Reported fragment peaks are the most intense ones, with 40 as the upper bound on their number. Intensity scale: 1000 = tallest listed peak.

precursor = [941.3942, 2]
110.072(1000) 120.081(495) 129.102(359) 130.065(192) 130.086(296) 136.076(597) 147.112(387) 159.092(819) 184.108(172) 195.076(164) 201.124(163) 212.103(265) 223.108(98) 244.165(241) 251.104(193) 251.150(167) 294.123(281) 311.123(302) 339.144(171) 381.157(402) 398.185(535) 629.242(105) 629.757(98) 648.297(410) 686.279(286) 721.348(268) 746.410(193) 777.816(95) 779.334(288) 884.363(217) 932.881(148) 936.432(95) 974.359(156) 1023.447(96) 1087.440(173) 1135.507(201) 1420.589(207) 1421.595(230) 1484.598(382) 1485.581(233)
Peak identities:
311.123: y2 +YE
648.297: y5 +HIS
779.334: y6 +M
1135.507: y9 +ENL
1484.598: y12 +SM(ox)D
884.363: y14++ +PW
212.103: b2 +NP
398.185: b3 +W
686.279: b11++
195.076: b2-NH3
381.157: b3-NH3
777.816: b13-NH3++
184.108: a2
932.881: p-NH3++
201.124: internal IS
223.108: internal SY-CO
251.104: internal SY
251.150: internal HI
110.072: immonium H
136.076: immonium Y
159.092: immonium W
What it could be: {"NPWSM(ox)DENLMHISYE": "high, 98%"}
Modifications: oxidation on M5
Calculated monoisotopic mass: 1880.7709 Da
Error: +1.5 ppm
Bonds covered: 8 of 14
Source protein: Argininosuccinate synthase (ASS1, P00966)
Residues: 177-191
Organism: Homo sapiens
Stretches of unproven order: S4-D6, E7-L9, I12-S13, Y14-E15

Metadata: The sample was taken from Homo sapiens. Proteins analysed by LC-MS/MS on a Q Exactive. Recorded for this sample: method: Q Exactive, LC-MS/MS. Peptide fragmentation: HCD.